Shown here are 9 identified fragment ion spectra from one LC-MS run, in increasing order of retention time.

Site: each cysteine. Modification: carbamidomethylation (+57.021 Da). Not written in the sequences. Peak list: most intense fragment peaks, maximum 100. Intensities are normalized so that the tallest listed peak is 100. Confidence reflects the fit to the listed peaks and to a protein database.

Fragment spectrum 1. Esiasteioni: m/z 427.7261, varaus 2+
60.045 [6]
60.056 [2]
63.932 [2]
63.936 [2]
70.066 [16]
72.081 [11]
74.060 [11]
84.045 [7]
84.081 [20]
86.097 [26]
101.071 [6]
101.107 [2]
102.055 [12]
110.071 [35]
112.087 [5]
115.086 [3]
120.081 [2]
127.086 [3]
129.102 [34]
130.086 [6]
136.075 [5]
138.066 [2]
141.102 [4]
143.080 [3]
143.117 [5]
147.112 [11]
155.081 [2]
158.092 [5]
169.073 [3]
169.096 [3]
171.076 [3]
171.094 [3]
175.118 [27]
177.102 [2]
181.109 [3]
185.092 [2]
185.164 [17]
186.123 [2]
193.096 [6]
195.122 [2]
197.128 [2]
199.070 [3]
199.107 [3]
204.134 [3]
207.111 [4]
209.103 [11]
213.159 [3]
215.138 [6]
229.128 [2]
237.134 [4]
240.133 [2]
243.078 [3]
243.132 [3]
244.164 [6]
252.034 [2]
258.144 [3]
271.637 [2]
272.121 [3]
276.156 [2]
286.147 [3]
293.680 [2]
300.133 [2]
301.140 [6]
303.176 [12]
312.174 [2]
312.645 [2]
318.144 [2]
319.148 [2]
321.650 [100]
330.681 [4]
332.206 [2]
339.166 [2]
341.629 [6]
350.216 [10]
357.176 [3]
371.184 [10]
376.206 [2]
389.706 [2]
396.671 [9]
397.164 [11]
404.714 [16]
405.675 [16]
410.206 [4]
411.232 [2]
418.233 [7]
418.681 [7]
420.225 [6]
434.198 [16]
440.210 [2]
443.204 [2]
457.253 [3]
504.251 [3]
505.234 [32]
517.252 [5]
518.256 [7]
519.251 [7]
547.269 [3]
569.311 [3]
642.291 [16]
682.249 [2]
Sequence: LVHAGSDR (strong)
Modified residues: none | Explained intensity: 46% | Cleavages seen: 5 of 7 | Neutral mass: 853.438 Da | Order taken from the database: G5-D7
Assignments:
175.12  y1
434.20  y4
505.23  y5
642.29  y6
321.65  y6++
371.18  y7++
213.16  b2
350.22  b3
158.09  y1-NH3
312.65  y6-H2O++
332.21  b3-H2O
185.16  a2
181.11  int HA-CO
209.10  int HA
237.13  int VH
60.05  immonium S
72.08  immonium V
86.10  immonium L/I
110.07  immonium H
112.09  immonium R-NH3

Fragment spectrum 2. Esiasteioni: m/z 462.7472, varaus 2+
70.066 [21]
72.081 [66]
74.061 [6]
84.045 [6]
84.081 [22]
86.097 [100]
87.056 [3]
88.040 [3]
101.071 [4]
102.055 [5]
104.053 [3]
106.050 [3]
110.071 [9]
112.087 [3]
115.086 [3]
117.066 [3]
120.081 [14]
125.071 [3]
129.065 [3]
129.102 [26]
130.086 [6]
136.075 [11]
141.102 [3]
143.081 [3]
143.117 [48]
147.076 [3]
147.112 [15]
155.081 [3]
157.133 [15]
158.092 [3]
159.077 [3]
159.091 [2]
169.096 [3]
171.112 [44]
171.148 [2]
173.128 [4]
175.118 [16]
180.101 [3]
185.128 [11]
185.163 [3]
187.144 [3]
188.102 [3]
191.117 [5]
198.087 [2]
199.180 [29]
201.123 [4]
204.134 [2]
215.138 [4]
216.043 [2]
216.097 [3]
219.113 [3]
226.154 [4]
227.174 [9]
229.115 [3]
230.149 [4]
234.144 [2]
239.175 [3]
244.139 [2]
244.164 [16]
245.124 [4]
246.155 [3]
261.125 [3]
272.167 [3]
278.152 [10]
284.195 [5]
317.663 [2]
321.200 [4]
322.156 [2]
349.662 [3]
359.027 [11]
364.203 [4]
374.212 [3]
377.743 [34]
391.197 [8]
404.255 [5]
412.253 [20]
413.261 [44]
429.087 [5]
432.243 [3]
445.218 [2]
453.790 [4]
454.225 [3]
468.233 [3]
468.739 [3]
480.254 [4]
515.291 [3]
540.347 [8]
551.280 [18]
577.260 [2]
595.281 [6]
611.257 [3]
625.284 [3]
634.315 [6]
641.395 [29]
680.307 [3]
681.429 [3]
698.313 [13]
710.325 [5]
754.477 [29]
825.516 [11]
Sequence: LIM[Oxidation]PGYSK (very strong)
Modified residues: oxidation on M3 | Explained intensity: 31% | Cleavages seen: 5 of 7 | Neutral mass: 923.480 Da | Order taken from the database: G5-Y6
Assignments:
147.11  y1
234.14  y2
454.23  y4
551.28  y5
698.31  y6
349.66  y6++
227.17  b2
374.21  b3
129.10  y1-H2O
130.09  y1-NH3
634.32  y6-CH4SO
680.31  y6-H2O
317.66  y6-CH4SO++
199.18  a2
70.07  immonium P
84.08  immonium K-NH3
86.10  immonium L/I
104.05  immonium M
136.08  immonium Y

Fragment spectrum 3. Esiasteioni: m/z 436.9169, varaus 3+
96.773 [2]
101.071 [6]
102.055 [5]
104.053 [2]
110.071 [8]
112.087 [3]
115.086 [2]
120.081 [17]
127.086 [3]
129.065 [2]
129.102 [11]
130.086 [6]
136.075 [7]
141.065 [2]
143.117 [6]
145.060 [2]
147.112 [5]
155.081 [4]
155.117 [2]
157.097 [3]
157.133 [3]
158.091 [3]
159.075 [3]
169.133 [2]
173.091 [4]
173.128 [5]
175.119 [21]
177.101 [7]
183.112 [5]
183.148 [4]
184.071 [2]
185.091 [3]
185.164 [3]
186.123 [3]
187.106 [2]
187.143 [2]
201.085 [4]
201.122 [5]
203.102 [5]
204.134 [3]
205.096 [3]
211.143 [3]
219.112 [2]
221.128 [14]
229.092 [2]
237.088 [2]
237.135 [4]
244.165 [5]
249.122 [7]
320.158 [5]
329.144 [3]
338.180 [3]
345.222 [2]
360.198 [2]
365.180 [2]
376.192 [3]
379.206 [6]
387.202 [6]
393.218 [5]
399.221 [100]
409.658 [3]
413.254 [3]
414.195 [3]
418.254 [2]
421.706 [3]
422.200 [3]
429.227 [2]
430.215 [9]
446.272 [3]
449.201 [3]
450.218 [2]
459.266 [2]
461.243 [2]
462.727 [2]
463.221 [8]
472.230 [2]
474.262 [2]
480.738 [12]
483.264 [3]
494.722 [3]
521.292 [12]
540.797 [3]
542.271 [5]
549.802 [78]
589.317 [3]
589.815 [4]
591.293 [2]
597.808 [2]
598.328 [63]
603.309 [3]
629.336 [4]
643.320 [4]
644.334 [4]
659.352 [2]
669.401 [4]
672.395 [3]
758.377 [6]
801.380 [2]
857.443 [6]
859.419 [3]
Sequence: LPGSERPLVGQR (very strong)
Modified residues: none | Explained intensity: 49% | Cleavages seen: 8 of 11 | Neutral mass: 1307.729 Da | Order taken from the database: S4-E5, P7-L8, G10-Q11
Assignments:
175.12  y1
360.20  y3
459.27  y4
669.40  y6
413.25  y7++
521.29  y9++
549.80  y10++
598.33  y11++
399.22  y11+++
211.14  b2
158.09  y1-NH3
540.80  y10-H2O++
589.32  y11-H2O++
589.82  y11-NH3++
183.15  a2
101.07  immonium Q
102.06  immonium E
112.09  immonium R-NH3

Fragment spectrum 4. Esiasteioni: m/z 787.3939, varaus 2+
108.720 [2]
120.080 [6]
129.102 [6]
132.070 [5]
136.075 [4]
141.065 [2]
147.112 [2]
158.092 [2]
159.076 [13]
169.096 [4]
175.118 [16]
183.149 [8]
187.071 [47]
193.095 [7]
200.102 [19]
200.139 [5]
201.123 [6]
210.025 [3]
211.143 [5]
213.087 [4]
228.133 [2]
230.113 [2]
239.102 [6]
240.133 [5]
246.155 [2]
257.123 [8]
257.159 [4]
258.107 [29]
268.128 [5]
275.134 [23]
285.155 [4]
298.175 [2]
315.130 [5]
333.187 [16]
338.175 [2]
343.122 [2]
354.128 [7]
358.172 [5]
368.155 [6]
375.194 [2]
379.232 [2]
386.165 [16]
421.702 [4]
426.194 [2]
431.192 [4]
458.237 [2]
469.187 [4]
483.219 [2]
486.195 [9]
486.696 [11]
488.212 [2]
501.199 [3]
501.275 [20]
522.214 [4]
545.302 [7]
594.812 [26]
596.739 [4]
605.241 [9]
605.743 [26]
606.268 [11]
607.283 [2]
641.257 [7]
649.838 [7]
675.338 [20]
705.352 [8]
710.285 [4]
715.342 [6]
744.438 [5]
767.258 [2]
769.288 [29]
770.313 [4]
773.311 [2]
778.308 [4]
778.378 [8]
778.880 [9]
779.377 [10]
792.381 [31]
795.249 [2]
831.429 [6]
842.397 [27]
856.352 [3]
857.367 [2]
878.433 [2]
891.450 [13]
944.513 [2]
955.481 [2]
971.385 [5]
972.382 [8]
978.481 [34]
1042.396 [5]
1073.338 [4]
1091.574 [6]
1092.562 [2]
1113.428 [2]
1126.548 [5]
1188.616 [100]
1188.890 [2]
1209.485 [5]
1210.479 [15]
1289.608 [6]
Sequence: ADAQPISVSVSADGTR (very strong)
Modified residues: none | Explained intensity: 50% | Cleavages seen: 10 of 15 | Neutral mass: 1572.773 Da | Order taken from the database: A1-D2, V10-D13, G14-T15
Assignments:
175.12  y1
333.19  y3
705.35  y7
792.38  y8
891.45  y9
978.48  y10
1091.57  y11
1188.62  y12
594.81  y12++
187.07  b2
258.11  b3
386.17  b4
483.22  b5
158.09  y1-NH3
649.84  y13-H2O++
368.16  b4-H2O
159.08  a2
230.11  a3
358.17  a4
778.88  parent-NH3++
183.15  int PI-CO
200.10  int AQ
201.12  int IS
211.14  int PI
298.18  int PIS
315.13  int DAQ
779.38  parent-NH3++ 13C

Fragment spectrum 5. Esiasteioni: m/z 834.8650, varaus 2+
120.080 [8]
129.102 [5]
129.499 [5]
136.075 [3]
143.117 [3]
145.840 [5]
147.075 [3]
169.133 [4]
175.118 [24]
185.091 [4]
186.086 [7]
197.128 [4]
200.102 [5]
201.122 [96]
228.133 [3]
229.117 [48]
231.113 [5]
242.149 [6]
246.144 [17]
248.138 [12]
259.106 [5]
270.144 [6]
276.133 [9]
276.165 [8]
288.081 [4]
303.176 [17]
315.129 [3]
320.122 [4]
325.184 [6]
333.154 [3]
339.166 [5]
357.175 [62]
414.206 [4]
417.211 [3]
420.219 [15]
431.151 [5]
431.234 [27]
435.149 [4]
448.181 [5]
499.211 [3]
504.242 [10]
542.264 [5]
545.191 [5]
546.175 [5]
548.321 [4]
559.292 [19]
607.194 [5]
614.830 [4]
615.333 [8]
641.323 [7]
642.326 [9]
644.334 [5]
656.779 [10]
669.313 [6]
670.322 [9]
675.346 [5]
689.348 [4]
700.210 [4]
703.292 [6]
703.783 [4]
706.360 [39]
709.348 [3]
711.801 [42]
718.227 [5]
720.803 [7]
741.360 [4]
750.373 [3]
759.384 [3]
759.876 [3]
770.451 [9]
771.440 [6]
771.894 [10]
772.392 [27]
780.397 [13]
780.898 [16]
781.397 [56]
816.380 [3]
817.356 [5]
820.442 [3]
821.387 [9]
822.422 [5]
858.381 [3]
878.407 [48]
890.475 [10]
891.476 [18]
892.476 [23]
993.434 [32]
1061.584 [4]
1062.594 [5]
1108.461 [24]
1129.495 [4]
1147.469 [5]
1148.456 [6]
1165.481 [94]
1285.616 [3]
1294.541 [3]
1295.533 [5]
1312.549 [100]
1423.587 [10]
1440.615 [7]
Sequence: DIQFGDDGDFQQQR (very strong)
Modified residues: none | Explained intensity: 64% | Cleavages seen: 12 of 13 | Neutral mass: 1667.715 Da | Order taken from the database: D1-I2
Assignments:
175.12  y1
303.18  y2
431.23  y3
559.29  y4
706.36  y5
821.39  y6
878.41  y7
993.43  y8
1108.46  y9
1165.48  y10
1312.55  y11
656.78  y11++
1440.62  y12
720.80  y12++
229.12  b2
357.18  b3
504.24  b4
414.21  y3-NH3
542.26  y4-NH3
1147.47  y10-H2O
1148.46  y10-NH3
1294.54  y11-H2O
1295.53  y11-NH3
1423.59  y12-NH3
711.80  y12-H2O++
339.17  b3-H2O
201.12  a2
242.15  int IQ
248.14  int QF-CO
276.13  int QF
288.08  int GDD
320.12  int FGD
333.15  int QFG
435.15  int FGDD
448.18  int QFGD
120.08  immonium F

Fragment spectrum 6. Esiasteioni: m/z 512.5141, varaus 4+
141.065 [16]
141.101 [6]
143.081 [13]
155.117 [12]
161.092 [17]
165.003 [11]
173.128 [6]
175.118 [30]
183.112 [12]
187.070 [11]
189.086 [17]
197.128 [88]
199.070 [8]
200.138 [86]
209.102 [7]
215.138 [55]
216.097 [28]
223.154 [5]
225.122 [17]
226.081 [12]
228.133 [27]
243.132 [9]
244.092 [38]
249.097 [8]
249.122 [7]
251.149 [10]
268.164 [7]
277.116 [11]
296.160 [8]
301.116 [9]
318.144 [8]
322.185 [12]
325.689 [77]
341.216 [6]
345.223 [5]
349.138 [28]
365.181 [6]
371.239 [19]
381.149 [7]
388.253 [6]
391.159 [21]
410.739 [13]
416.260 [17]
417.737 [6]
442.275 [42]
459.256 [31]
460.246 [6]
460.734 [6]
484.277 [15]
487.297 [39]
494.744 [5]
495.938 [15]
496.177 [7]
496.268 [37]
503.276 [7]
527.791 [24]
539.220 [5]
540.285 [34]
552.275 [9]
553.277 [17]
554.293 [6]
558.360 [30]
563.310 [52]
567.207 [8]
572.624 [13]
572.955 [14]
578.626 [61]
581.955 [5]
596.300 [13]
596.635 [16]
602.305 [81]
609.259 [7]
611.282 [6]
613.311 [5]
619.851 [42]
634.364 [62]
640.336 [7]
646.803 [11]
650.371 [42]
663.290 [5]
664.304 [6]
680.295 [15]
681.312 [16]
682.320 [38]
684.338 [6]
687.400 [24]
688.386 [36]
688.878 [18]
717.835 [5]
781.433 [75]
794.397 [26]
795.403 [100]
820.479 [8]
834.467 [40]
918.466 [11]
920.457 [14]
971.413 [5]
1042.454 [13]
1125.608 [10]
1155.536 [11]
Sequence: ELADDQHLASFGIHAAPVR (very strong)
Modified residues: none | Explained intensity: 35% | Cleavages seen: 13 of 18 | Neutral mass: 2046.027 Da | Order taken from the database: E1-L2, D5-Q6, G12-I13, H14-A15, P17-V18
Assignments:
175.12  y1
371.24  y3
442.28  y4
650.37  y6
325.69  y6++
820.48  y8
410.74  y8++
484.28  y9++
527.79  y10++
1125.61  y11
563.31  y11++
619.85  y12++
688.39  y13++
459.26  y13+++
540.29  y15+++
578.63  y16+++
602.31  y17+++
243.13  b2
225.12  b2-H2O
296.16  b3-H2O
215.14  a2
268.16  int APV
322.19  int HLA
381.15  int DQH
496.18  int DDQH
Probably mixed in: STFEGLGALK [z=2] - b2 189.09, y4 388.25, y6 558.36, y7 687.40, y8 834.47

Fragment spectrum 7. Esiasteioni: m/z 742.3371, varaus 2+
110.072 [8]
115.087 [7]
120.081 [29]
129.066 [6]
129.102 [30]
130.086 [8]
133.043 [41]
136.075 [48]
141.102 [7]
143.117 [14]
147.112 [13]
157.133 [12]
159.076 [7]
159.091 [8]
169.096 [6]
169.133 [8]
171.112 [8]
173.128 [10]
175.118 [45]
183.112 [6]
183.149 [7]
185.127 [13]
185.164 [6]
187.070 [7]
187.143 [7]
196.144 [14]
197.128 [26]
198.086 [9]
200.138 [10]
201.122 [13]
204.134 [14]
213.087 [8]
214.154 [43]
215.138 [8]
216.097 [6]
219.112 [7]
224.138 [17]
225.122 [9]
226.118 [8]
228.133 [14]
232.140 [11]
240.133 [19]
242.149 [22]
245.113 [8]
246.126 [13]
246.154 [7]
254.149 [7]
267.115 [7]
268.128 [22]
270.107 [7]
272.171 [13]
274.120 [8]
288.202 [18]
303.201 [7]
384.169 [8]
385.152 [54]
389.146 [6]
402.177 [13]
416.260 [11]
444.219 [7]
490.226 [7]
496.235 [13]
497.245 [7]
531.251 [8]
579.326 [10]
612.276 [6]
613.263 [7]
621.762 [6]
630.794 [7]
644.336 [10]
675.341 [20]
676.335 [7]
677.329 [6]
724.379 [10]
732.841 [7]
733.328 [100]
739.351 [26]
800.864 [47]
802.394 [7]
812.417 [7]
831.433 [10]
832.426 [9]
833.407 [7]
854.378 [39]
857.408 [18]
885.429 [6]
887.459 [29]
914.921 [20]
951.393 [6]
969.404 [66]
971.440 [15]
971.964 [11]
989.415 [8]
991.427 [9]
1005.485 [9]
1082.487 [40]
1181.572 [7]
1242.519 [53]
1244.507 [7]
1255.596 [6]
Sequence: QLCLDDCYQIR (very strong)
Modified residues: only the fixed ones | Explained intensity: 47% | Cleavages seen: 9 of 10 | Neutral mass: 1482.660 Da | Order taken from the database: Q1-L2
Assignments:
175.12  y1
288.20  y2
416.26  y3
579.33  y4
739.35  y5
854.38  y6
969.40  y7
1082.49  y8
1242.52  y9
621.76  y9++
242.15  b2
402.18  b3
951.39  y7-H2O
224.14  b2-H2O
225.12  b2-NH3
384.17  b3-H2O
385.15  b3-NH3
612.28  b5-H2O
613.26  b5-NH3
214.15  a2
733.33  parent-H2O++
246.13  int LC-CO
274.12  int LC
389.15  int CLD
133.04  immonium C(cam)
136.08  immonium Y

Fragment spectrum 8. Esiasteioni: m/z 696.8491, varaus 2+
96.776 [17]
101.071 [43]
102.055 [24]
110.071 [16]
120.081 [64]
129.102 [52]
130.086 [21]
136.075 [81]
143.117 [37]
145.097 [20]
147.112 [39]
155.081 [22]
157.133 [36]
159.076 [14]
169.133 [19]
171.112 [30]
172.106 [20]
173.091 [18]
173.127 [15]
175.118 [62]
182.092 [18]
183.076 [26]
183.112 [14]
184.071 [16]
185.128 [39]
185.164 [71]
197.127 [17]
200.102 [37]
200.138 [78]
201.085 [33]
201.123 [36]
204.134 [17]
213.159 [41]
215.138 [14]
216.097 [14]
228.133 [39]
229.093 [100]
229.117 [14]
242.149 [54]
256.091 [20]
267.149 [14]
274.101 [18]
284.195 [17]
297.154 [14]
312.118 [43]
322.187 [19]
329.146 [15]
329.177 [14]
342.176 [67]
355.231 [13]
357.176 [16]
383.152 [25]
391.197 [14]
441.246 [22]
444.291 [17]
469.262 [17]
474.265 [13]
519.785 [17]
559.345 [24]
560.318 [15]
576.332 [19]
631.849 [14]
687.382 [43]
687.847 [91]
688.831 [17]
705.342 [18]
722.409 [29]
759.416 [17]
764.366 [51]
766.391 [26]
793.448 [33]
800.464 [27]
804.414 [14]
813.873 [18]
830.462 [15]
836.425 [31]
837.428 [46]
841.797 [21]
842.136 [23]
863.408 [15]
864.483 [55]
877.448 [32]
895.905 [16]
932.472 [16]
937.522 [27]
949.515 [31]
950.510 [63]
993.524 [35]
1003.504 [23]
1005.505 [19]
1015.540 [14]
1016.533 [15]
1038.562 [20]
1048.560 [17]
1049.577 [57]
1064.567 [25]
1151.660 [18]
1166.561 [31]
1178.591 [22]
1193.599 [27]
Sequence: QAEAEAAYGELLK (very strong)
Modified residues: none | Explained intensity: 26% | Cleavages seen: 8 of 12 | Neutral mass: 1391.684 Da | Order taken from the database: Q1-A2, G9-L12
Assignments:
147.11  y1
559.35  y5
722.41  y6
793.45  y7
864.48  y8
993.52  y9
1064.57  y10
1193.60  y11
200.10  b2
329.15  b3
129.10  y1-H2O
130.09  y1-NH3
182.09  b2-H2O
183.08  b2-NH3
312.12  b3-NH3
383.15  b4-NH3
101.07  a1
172.11  a2
687.85  parent-H2O++
102.06  immonium E
136.08  immonium Y

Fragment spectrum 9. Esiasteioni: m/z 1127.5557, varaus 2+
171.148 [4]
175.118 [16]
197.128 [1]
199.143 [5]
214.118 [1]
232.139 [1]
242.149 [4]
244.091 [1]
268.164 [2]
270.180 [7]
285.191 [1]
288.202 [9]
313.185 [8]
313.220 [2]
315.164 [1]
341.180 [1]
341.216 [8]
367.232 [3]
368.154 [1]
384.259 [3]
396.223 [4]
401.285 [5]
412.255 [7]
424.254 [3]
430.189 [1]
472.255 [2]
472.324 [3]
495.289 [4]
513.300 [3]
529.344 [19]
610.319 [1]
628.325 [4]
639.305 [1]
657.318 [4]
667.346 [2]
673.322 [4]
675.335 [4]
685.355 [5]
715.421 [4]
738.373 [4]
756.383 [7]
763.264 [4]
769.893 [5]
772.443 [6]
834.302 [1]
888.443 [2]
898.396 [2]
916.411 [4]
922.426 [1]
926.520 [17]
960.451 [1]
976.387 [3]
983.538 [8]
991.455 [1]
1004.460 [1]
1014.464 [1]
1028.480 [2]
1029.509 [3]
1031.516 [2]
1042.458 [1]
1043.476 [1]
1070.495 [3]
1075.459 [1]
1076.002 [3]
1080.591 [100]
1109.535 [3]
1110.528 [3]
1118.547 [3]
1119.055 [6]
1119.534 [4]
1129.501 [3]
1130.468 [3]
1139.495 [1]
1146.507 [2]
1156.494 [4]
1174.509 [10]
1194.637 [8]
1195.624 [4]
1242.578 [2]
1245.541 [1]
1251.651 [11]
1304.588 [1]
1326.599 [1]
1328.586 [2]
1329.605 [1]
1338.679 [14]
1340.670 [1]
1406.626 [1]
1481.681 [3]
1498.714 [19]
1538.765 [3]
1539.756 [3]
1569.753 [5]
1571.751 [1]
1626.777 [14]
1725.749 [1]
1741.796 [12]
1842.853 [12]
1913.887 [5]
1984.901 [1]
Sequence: VVAAATDGACSGNPGPGGWGALLR (very strong)
Modified residues: only the fixed ones | Explained intensity: 79% | Cleavages seen: 21 of 23 | Neutral mass: 2253.097 Da | Order taken from the database: P16-G17
Assignments:
175.12  y1
288.20  y2
401.29  y3
472.32  y4
529.34  y5
715.42  y6
772.44  y7
926.52  y9
983.54  y10
1080.59  y11
1194.64  y12
1251.65  y13
1338.68  y14
1498.71  y15
1569.75  y16
1626.78  y17
1741.80  y18
1842.85  y19
1913.89  y20
1984.90  y21
1028.48  y22++
199.14  b2
270.18  b3
341.22  b4
412.26  b5
513.30  b6
628.33  b7
685.36  b8
756.38  b9
916.41  b10
1174.51  b13
1328.59  b15
1725.75  b19
384.26  y3-NH3
1481.68  y15-NH3
495.29  b6-H2O
610.32  b7-H2O
667.35  b8-H2O
738.37  b9-H2O
898.40  b10-H2O
1042.46  b12-H2O
1156.49  b13-H2O
171.15  a2
313.22  a4
1118.55  parent-H2O++
214.12  int AAA
242.15  int VAA
244.09  int DGA
313.19  int VAAA
315.16  int AAAT
1119.06  parent-H2O++ 13C

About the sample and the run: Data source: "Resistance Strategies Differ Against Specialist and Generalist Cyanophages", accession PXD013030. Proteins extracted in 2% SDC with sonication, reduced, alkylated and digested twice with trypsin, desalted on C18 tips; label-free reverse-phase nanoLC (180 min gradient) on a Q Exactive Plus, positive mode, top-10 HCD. Sample conditions: organism: Synechococcus; treatment: cyanophage infection. Digested with trypsin. Fragmentation was done with HCD.